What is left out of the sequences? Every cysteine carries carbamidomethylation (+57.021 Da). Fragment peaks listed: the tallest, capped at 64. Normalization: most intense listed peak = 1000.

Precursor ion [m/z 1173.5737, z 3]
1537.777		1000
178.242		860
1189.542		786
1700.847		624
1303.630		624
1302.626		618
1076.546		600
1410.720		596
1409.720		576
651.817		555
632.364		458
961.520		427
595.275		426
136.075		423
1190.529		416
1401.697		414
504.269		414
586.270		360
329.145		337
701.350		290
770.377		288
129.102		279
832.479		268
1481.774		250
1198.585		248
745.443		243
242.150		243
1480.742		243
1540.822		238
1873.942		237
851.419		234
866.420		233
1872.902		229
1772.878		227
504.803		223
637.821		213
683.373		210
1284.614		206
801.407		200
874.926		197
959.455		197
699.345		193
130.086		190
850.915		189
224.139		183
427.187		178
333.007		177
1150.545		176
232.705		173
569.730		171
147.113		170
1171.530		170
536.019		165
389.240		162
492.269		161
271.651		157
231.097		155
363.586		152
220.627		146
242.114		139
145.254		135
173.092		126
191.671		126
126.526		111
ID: (+42.01)-AKGGVLDM(+15.99)ETEIVSSATAYGAGYIDESLKDLEK [very low, 30%]
Observed mass: 3517.699 Da
Peak assignments:
147.11: y1
389.24: y3
504.27: y4
632.36: y5
745.44: y6
832.48: y7
961.52: y8
1076.55: y9
1409.72: y12
1480.74: y13
1537.78: y14
1700.85: y15
850.92: y15(2+)
242.15: b2
683.37: b7
959.46: b9
1189.54: b11
595.28: b11(2+)
1302.63: b12
651.82: b12(2+)
1401.70: b13
701.35: b13(2+)
129.10: y1-H2O
130.09: y1-NH3
224.14: b2-H2O
1171.53: b11-H2O
586.27: b11-H2O(2+)
1284.61: b12-H2O
173.09: internal AT
231.10: internal ET
136.08: Y immonium
851.42: y15(2+) M+1
1303.63: b12 M+1
1410.72: y12 M+1

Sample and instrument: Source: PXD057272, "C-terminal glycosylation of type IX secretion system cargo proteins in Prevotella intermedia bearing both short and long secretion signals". The sample is from Prevotella intermedia ATCC 25611 = DSM 20706. Conditions of this sample: strain: ATCC 25611; medium: brain-heart infusion and tryptic soy broth with hemin, vitamin K and cysteine; time: 24 h growth. Proteins were proteolysed with trypsin. Mass spectrometer: Orbitrap Fusion Lumos.